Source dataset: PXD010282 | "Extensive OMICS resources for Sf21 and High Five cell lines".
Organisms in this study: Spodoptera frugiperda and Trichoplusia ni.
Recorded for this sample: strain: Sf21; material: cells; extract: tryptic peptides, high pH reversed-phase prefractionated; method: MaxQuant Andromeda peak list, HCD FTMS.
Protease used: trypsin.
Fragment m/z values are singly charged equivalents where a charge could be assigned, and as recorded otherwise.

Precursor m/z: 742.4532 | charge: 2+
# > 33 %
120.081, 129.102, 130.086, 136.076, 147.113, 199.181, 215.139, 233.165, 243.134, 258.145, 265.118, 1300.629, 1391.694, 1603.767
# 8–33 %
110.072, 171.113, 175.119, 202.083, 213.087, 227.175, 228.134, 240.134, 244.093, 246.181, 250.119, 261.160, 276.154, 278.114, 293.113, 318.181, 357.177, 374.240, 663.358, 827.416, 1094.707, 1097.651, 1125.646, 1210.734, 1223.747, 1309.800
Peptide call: LFEAAIRPQVIVK 0.90
Molecular formula: C70H118N18O17 | Calculated monoisotopic mass: 1482.8922 Da | Error: -0.3 ppm | Measured neutral mass: 1482.892 Da
Annotation: 120.081 -> Imm-F; 147.113 -> y1; 129.102 -> y1-H2O; 130.086 -> y1-NH3; 233.165 -> a2; 1223.747 -> y11; 261.160 -> b2; 1125.646 -> b10; 246.181 -> y2; 1097.651 -> a10; 1094.707 -> y10